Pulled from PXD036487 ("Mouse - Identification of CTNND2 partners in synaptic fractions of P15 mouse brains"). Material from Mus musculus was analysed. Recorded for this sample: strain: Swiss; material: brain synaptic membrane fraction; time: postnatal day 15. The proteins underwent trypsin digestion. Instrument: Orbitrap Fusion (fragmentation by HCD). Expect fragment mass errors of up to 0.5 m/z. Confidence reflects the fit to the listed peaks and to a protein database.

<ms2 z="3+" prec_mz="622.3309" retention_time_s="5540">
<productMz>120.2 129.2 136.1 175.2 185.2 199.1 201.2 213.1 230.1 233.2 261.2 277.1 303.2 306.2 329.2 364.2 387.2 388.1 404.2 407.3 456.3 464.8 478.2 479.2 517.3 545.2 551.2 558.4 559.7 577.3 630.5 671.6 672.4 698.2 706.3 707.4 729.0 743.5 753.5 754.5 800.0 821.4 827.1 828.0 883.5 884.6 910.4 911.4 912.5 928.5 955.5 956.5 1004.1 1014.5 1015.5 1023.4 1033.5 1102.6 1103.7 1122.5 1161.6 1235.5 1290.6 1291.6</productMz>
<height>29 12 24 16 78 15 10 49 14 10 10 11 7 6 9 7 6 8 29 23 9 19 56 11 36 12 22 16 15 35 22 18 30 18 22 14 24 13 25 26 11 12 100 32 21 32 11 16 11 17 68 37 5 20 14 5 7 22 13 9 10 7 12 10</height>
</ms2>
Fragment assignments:
immonium F 120.2
immonium Y 136.1
y1 175.2
a2 185.2
b2 213.1
y2 303.2
y3-NH3 387.2
y3 404.2
y8 2+ 478.2
y4 517.3
y5 630.5
y6 743.5
y12 2+ 753.5
y13 2+ 827.1
y14 2+ 883.5
b7 910.4
y8 955.5
y8 iso1 956.5
y9 1102.6
y9 iso1 1103.7
b9 1122.5
b10 1235.5
Call: VLFYCHFPDLLLTQR
Estimated confidence: secure
Modified residues: none
Elemental formula: C89H133N21O21S
Bonds covered: 11 of 14
Source protein: Alpha-1,3/1,6-mannosyltransferase ALG2 (Alg2, Q9DBE8)
Organism: Mus musculus
Order not shown by the fragments: Y4-H6, P8-D9